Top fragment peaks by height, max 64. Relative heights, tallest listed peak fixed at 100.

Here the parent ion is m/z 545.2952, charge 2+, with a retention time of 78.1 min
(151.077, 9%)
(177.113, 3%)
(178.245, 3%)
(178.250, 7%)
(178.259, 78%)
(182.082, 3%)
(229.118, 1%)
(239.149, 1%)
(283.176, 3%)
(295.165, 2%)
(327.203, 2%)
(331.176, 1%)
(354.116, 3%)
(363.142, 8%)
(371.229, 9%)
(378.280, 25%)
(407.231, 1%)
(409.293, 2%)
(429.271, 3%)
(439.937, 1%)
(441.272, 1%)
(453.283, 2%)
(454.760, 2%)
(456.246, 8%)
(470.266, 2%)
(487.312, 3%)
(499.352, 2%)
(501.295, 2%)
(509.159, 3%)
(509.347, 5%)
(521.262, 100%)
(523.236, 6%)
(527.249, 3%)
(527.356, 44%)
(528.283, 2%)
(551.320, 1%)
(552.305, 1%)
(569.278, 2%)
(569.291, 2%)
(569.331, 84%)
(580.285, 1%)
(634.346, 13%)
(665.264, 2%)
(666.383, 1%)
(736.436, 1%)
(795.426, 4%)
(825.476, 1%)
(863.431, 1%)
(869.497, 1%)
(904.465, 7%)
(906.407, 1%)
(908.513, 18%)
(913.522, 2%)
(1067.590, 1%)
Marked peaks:
182.082 y1
295.165 y2
521.262 y4
634.346 y5
229.118 b2
456.246 b4
569.331 b5
666.383 b6
795.426 b7
908.513 b8
551.320 b5-H2O
552.305 b5-NH3
Top candidate: VEVQLPELY
Certainty: confident
Close rivals: nothing close
PTMs: none; Chemical formula: C51H80N10O16; Error: +0.4 ppm; Explained intensity: 48%; Bonds covered: 6 of 8; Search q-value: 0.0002; Protein match: Voltage-gated potassium channel subunit beta-1 (KCNAB1, Q14722); Residues: 277-285; Organism: Homo sapiens; Residues whose order the peaks leave open: V1-E2, V3-Q4

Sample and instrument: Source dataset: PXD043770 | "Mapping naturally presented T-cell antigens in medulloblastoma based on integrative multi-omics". In terms of species, the sample is from Homo sapiens. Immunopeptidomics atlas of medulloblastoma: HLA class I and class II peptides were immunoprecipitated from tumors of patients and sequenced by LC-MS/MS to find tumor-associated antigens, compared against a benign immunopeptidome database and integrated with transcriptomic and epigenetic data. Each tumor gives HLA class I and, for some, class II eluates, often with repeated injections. Recorded for this sample: material: brain tumor tissue; clinical group: medulloblastoma; extract: HLA class I immunoprecipitation (W6/32). The peptides under study were measured in the absence of a protease digestion step. Note that the data were acquired on Orbitrap Fusion Lumos with CID fragmentation.